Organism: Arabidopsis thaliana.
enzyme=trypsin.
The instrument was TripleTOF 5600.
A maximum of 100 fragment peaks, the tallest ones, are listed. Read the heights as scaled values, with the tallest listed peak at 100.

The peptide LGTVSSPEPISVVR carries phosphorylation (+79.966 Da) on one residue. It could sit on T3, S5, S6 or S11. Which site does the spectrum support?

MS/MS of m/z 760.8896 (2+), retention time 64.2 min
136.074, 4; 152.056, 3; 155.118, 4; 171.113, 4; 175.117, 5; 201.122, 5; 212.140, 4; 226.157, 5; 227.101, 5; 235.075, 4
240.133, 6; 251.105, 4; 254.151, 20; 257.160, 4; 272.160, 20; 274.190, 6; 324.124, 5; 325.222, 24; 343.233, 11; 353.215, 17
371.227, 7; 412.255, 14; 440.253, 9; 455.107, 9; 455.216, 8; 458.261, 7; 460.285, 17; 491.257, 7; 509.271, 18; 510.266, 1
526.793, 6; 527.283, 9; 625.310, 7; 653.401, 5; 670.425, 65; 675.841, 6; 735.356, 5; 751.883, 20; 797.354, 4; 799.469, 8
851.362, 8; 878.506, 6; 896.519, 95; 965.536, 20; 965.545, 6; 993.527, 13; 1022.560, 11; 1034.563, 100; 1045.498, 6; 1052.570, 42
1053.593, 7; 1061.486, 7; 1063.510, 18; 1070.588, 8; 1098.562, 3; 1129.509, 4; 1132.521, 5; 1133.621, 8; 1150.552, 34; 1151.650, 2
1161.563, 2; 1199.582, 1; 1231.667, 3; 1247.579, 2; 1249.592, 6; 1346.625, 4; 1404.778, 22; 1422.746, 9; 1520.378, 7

There is a fit between b5 at 458.261 and y9 at 1063.510 and S6, and none between b5 at 458.261 and y9 at 1063.510 and S5. The site that agrees with b3 at 272.160, y9 at 1063.510 and y10 at 1150.552 is S6 and not T3. y4 at 460.285, y6 at 670.425 and y8 at 896.519: consistent with S6, not with S11. LGTVSS[+79.9663]PEPISVVR, with S6 as the site.

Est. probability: 0.99
Assigned peaks:
- b2, 171.113
- y1, 175.117
- internal TV, 201.122
- internal PE, 227.101
- b3-H2O, 254.151
- y2-NH3, 257.160
- b3, 272.160
- y2, 274.190
- a4, 343.233
- b4-H2O, 353.215
- b4, 371.227
- b5-H2O, 440.253
- b5, 458.261
- y4, 460.285
- y10-H3PO4++, 526.793
- b6-H3PO4, 527.283
- y11++, 625.310
- y6-NH3, 653.401
- y6, 670.425
- y12++, 675.841
- precursor-H2O++, 751.883
- y7, 799.469
- b8, 851.362
- y8-H2O, 878.506
- y8, 896.519
- y9-H3PO4, 965.545
- y9-H2O, 1045.498
- y10-H3PO4, 1052.570
- b10, 1061.486
- y9, 1063.510
- y10-H2O, 1132.521
- y10, 1150.552
- y11-H3PO4, 1151.650
- b12, 1247.579